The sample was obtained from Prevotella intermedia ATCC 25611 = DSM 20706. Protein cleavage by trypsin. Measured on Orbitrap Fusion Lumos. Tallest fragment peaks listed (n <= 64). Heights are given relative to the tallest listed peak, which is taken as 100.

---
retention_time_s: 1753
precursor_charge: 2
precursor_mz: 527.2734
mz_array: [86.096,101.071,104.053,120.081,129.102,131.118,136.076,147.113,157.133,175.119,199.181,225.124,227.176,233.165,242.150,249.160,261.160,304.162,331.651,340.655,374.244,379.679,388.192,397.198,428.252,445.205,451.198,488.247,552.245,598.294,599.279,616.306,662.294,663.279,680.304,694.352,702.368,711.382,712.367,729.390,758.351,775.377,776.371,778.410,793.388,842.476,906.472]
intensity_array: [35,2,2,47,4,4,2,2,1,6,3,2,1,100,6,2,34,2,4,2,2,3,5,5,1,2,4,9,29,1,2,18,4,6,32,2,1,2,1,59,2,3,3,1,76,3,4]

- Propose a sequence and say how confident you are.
  FILQTM[+15.9949]ER 0.99

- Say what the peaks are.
  86.096 (Imm-L/I); 101.071 (Imm-Q); 104.053 (Imm-M); 120.081 (Imm-F); 175.119 (y1); 199.181 (internal IL-CO); 227.176 (internal IL); 233.165 (a2); 242.150 (internal LQ); 261.160 (b2); 304.162 (y2); 331.651 (y5-H2O 2+); 340.655 (y5 2+); 374.244 (b3); 388.192 (y6-H2O 2+); 397.198 (y6 2+); 451.198 (y3); 488.247 (y4-CH4SO); 552.245 (y4); 616.306 (y5-CH4SO); 662.294 (y5-H2O); 663.279 (y5-NH3); 680.304 (y5); 729.390 (y6-CH4SO); 775.377 (y6-H2O); 793.388 (y6); 842.476 (y7-CH4SO); 906.472 (y7)